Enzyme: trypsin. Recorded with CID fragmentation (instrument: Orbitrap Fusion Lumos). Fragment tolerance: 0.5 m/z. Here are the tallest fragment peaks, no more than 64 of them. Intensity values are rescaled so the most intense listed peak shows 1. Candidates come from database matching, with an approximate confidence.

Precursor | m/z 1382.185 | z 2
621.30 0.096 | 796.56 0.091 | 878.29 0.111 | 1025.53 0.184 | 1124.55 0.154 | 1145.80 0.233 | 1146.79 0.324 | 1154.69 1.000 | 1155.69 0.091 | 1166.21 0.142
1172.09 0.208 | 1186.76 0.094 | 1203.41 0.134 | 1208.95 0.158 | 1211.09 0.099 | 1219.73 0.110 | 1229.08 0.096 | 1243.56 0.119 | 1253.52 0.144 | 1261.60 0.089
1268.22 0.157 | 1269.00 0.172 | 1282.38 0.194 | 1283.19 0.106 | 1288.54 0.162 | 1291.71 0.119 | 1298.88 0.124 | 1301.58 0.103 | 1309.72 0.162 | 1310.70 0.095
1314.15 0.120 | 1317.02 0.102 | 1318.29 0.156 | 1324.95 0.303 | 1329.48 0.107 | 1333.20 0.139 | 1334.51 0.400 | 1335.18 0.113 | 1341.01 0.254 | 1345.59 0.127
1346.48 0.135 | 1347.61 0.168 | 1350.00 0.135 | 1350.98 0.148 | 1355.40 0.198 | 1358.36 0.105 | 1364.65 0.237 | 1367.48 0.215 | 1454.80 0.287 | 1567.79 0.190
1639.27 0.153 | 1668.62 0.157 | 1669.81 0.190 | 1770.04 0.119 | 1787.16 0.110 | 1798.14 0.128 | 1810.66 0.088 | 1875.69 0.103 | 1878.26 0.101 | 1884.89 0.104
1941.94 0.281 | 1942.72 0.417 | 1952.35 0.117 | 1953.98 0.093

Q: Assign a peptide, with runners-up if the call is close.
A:
#1 ASAILPGVLGSETLSNEVFQESEEEK - very strong, 99%

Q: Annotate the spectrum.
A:
- 621.30: y5+
- 878.29: y7+
- 1025.53: y8+
- 1124.55: y9+
- 1154.69: y21++
- 1211.09: y22++
- 1253.52: y10+
- 1291.71: b14-H2O+
- 1309.72: b14+
- 1310.70: b14+ isotope
- 1367.48: y11+
- 1454.80: y12+
- 1567.79: y13+
- 1668.62: y14+
- 1669.81: y14+ isotope
- 1884.89: y16+
- 1941.94: y17+